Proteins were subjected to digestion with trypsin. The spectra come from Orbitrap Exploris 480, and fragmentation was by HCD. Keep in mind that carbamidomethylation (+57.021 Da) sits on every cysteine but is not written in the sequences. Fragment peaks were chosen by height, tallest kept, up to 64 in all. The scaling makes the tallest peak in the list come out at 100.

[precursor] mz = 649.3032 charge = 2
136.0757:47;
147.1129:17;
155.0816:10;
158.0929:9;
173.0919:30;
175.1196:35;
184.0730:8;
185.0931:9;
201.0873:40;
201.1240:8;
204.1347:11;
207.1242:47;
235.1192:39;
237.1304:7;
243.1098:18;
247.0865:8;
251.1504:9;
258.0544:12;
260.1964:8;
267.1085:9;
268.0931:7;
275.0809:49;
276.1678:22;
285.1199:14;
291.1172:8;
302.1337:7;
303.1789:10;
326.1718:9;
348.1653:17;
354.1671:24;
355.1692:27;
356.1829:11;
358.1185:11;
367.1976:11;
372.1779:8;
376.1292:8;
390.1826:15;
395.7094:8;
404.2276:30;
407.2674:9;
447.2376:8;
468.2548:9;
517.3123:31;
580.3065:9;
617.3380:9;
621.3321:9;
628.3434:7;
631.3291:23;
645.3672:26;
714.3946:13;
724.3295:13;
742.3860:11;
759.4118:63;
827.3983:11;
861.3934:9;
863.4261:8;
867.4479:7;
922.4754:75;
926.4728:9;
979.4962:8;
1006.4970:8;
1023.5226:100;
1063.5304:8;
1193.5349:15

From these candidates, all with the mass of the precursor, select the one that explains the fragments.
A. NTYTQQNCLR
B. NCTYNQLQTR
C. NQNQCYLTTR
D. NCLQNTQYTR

Chosen: B (NCTYNQLQTR).

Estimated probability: 99%
Peaks accounted for:
1023.52 y_8
922.48 y_7
759.41 y_6
275.08 b_2
136.08 Imm-Y
175.12 y_1
517.31 y_4
404.23 y_3
645.37 y_5
276.17 y_2
243.11 internal NQ
258.05 b_2-NH3
358.12 b_3-H2O
742.39 y_6-NH3
158.09 y_1-NH3
376.13 b_3
247.09 a_2
1006.50 y_8-NH3
628.34 y_5-NH3